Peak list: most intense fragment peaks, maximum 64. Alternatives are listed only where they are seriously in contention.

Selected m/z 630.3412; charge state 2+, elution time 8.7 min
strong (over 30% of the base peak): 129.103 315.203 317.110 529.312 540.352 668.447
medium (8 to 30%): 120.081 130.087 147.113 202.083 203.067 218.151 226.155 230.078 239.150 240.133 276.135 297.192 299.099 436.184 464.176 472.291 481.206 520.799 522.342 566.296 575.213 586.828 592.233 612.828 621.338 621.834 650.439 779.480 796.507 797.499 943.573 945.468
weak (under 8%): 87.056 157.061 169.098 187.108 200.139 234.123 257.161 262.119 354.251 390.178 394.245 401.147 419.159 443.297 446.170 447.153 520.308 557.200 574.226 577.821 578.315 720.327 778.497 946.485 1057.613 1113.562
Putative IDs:
1. SN(deam)NFQKPKPAK (firm)
Mass error: +0.7 ppm
Intensity explained: 84%
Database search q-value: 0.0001
Precursor neutral mass: 1258.668 Da
Order not shown by the fragments: none
Marked peaks: {"N immonium": 87.056, "F immonium": 120.081, "y1-H2O": 129.103, "y1-NH3": 130.087, "y1": 147.113, "int. PA": 169.098, "y2-H2O": 200.139, "int. N(deam)N-CO": 202.083, "b2": 203.067, "y2": 218.151, "int. KP": 226.155, "int. N(deam)N": 230.078, "int. NF-CO": 234.123, "int. QK": 257.161, "int. NF": 262.119, "int. FQ": 276.135, "y3-H2O": 297.192, "b3-H2O": 299.099, "y3": 315.203, "b3": 317.110, "int. KPK": 354.251, "int. NFQ": 390.178, "int. PKPA": 394.245, "a4": 436.184, "y4": 443.297, "b4-H2O": 446.170, "b4-NH3": 447.153, "b4": 464.176, "y8++": 472.291, "y9-NH3++": 520.799, "y9++": 529.312, "y5": 540.352, "b5-H2O": 574.226, "b5-NH3": 575.213, "y10-NH3++": 578.315, "y10++": 586.828, "b5": 592.233, "precursor-H2O++": 621.338, "precursor-NH3++": 621.834, "y6": 668.447, "b6": 720.327, "y7-NH3": 779.480, "y7": 796.507, "y8": 943.573, "y9": 1057.613, "b10": 1113.562}

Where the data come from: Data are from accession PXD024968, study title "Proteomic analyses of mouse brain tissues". Sample origin: Mus musculus. Proteins were subjected to digestion with trypsin. Mass spectrometer: Q Exactive HF. Fragmentation method: HCD.